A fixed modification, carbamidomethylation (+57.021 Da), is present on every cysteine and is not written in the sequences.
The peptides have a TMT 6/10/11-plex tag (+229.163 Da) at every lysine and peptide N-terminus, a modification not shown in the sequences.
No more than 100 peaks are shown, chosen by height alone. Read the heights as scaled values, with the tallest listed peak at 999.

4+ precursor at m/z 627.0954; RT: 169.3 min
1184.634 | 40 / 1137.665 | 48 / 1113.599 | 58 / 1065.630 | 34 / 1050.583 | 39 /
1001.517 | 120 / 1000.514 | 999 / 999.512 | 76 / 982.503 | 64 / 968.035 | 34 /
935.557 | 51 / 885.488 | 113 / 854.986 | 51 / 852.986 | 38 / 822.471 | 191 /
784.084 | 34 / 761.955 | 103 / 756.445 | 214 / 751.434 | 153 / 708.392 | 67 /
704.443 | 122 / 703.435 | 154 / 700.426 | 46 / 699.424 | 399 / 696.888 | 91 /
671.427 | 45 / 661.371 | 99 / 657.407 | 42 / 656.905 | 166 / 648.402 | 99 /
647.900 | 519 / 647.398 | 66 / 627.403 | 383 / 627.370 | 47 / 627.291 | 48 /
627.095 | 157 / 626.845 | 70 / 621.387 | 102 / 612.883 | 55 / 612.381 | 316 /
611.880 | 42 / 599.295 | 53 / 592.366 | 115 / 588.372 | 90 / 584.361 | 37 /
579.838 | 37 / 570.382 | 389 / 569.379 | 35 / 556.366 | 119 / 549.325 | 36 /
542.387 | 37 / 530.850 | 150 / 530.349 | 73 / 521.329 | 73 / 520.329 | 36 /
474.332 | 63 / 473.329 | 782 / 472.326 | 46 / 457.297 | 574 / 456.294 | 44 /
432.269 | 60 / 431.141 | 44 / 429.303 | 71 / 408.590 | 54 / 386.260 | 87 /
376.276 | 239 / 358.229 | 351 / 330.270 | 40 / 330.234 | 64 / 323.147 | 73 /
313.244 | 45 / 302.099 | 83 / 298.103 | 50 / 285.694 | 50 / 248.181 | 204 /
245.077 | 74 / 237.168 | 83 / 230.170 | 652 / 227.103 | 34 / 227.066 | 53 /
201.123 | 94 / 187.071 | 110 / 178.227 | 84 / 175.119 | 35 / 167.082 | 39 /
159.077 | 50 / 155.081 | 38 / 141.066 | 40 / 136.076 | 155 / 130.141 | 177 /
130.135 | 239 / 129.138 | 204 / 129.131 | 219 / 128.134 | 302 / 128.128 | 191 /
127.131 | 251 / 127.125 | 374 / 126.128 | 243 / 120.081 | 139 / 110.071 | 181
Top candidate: QVLEGEDIAYKFT[+79.9663]PK [high]
Formula: C104[13C]12H185N21[15N]3O34P
Precursor mass error: -0.5 ppm
Intensity explained: 76%
Backbone bonds with an ion: 13 of 14
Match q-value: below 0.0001
Organism: Mus musculus
Observed mass: 2504.352 Da
Peak annotations: 376.276 y1, 473.329 y2, 237.168 y2²⁺, 579.838 y5²⁺, 661.371 y6²⁺, 696.888 y7²⁺, 358.229 b1, 457.297 b2, 570.382 b3, 699.424 b4, 756.445 b5, 885.488 b6, 1000.514 b7, 1113.599 b8, 1184.634 b9, 852.986 b11²⁺, 556.366 y3-H3PO4, 703.435 y4-H3PO4, 530.850 y5-H3PO4²⁺, 612.381 y6-H3PO4²⁺, 647.900 y7-H3PO4²⁺, 761.955 y9-H3PO4²⁺, 854.986 y11-H3PO4²⁺, 982.503 b7-H2O, 968.035 b13-H3PO4²⁺, 330.234 a1, 429.303 a2, 542.387 a3, 671.427 a4, 627.095 precursor⁴⁺, 159.077 int(EG-CO), 187.071 int(EG), 227.066 int(ED-H2O), 245.077 int(ED), 302.099 int(GED), 431.141 int(EGED), 521.329 int(YK), 592.366 int(AYK), 120.081 immonium F, 136.076 immonium Y, 230.170 whole tag, 126.128 reporter ion, 127.125 reporter ion, 127.131 reporter ion, 128.128 reporter ion, 128.134 reporter ion, 129.131 reporter ion, 129.138 reporter ion, 130.135 reporter ion, 130.141 reporter ion, 474.332 y2 13C, 612.883 y6-H3PO4²⁺ 13C, 648.402 y7-H3PO4²⁺ 13C, 700.426 b4 13C, 704.443 y4-H3PO4 13C, 1001.517 b7 13C

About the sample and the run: Sample origin: Mus musculus. Sample conditions: strain: mouse embryonic fibroblasts; material: cells; medium: 25 mM glucose medium; extract: Fe-NTA phosphopeptide enrichment; mixed genotypes: IRE1 knockout and IRE1 knockout with IRE1-HA re-expression. The peptides come from proteins digested with trypsin. Instrument = Orbitrap Fusion Lumos; fragmentation = HCD.